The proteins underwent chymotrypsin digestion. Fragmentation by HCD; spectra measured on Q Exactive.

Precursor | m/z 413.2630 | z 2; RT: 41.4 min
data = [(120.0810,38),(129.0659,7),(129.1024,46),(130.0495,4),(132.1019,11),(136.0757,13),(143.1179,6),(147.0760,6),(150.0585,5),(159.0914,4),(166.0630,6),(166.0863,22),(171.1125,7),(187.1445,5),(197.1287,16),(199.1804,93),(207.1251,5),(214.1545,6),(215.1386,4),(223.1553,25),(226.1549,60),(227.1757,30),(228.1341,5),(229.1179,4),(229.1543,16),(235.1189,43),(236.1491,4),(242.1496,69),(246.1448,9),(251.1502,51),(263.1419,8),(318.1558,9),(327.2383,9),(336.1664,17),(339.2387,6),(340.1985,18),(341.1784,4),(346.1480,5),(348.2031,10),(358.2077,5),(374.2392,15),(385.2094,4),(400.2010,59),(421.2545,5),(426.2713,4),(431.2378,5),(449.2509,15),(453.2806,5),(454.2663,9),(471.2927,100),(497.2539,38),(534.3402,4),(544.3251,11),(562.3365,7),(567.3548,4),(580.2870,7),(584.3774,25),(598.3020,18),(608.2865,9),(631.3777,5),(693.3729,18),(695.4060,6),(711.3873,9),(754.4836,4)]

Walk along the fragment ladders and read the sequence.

The precursor's neutral mass is 824.511 Da, given m/z 413.2630 and charge 2+.

Stepping through the y ions from the C-terminus, beginning from water plus a proton (19.018):
y1 132.1019: +113.0841 = L/I
y2 246.1448: +114.0429 = N
y3 374.2392: +128.0944 = K
y4 471.2927: +97.0535 = P
y5 584.3774: +113.0847 = L/I
y7 754.4836: +170.1062 = perhaps A + V, or G + L/I (order unknown)
Step from the final y ion to the whole peptide (MH+): 71.04 = A

b fragments, read from the N-terminus, starting with one proton (1.007):
b? 129.0659: +128.0586 = perhaps Q, or A + G (order unknown)
b? 242.1496: +113.0837 = L/I

Joining the ladders at b 129.0659 and y 754.4836: 57.02 = G

With a calculated mass of 824.512 Da, AGLLPKNL is the matched peptide. These steps cannot tell L from I.

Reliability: almost certain, 99%
Explained peaks:
129.0659	b2
132.1019	y1
214.1545	a3
228.1341	y2-H2O
229.1179	y2-NH3
236.1491	y4 2+
242.1496	b3
246.1448	y2
339.2387	int. LPK
340.1985	int. PKN
374.2392	y3
453.2806	y4-H2O
454.2663	y4-NH3
471.2927	y4
567.3548	y5-NH3
584.3774	y5
754.4836	y7